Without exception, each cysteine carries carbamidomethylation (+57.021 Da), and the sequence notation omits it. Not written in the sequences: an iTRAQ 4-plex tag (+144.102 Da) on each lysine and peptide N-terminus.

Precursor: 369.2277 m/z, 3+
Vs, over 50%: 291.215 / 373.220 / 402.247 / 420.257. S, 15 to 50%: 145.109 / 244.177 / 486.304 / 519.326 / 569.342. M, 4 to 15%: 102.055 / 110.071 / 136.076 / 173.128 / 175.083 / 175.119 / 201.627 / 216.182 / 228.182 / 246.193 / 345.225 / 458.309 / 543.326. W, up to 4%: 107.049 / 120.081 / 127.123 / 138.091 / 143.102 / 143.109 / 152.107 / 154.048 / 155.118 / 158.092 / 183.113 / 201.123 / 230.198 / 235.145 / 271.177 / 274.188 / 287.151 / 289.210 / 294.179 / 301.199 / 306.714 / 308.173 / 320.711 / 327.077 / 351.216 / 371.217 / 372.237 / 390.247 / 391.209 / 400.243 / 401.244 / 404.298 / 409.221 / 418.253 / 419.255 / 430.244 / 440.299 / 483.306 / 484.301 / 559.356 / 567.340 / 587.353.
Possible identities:
  VELTVEK, probability 0.95
Theoretical neutral mass: 1104.6634 Da
Precursor mass error: -1.9 ppm
Matched intensity: 80%
Bonds covered: 6 of 6
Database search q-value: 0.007
Marked peaks: 102.055 (imm E), 145.109 (whole tag), 173.128 (int. TV-CO), 183.113 (int. TV-H2O), 201.123 (int. TV), 201.627 (y_2-H2O++), 216.182 (a_1), 244.177 (b_1), 274.188 (y_1-NH3), 291.215 (y_1), 345.225 (a_2), 373.220 (b_2), 402.247 (y_2-H2O), 420.257 (y_2), 458.309 (a_3), 486.304 (b_3), 519.326 (y_3), 559.356 (a_4), 569.342 (b_4-H2O), 587.353 (b_4)

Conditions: The sample analysed here came from Mus musculus. Sample conditions: material: sperm; itraq mix: Cmtm4 knockout and wild type. Proteolytic enzyme: trypsin. Mass spectrometer used: Q Exactive.